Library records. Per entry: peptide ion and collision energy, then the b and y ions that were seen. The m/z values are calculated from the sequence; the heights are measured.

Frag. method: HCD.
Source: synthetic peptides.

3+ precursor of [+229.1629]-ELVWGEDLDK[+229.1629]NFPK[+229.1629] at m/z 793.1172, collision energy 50
359.213	100	b1
376.276	16	y1
472.297	62	b2
473.328	32	y2
546.352	1	y5++
571.365	25	b3
620.397	4	y3
734.440	2	y4
757.445	4	b4
814.466	3	b5
943.509	2	b6
1001.538	1	b13++
1058.536	4	b7
1286.647	1	b9

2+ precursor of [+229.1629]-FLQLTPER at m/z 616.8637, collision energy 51
175.119	84	y1
304.162	3	y2
377.239	100	b1
401.214	18	y3
490.323	71	b2
502.262	3	y4
615.346	3	y5
618.381	58	b3
731.465	4	b4
743.405	2	y6
856.489	2	y7

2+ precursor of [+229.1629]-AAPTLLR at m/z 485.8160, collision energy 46
175.119	100	y1
288.203	9	y2
301.207	50	b1
372.244	88	b2
401.287	6	y3
469.297	10	b3
502.335	3	y4
570.345	63	b4
599.388	12	y5
670.425	7	y6
683.429	13	b5

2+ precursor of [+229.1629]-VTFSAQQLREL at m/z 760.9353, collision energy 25
261.145	4	y2
329.239	100	b1
417.246	12	y3
430.286	30	b2
530.330	6	y4
577.355	22	b3
630.867	61	b9++
658.388	6	y5
664.387	16	b4
695.388	50	b10++
735.424	20	b5
786.447	9	y6
857.484	7	y7
863.482	19	b6
944.516	17	y8
991.541	15	b7
1091.584	14	y9
1104.625	8	b8
1192.632	53	y10

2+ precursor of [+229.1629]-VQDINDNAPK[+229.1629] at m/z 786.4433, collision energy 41
329.239	40	b1
376.276	23	y1
457.297	21	b2
473.328	100	y2
544.366	14	y3
572.324	93	b3
658.409	16	y4
685.408	14	b4
773.435	5	y5
799.451	9	b5
887.478	6	y6
914.478	33	b6
1000.562	8	y7
1028.521	21	b7
1099.558	7	b8
1115.589	2	y8
1243.648	1	y9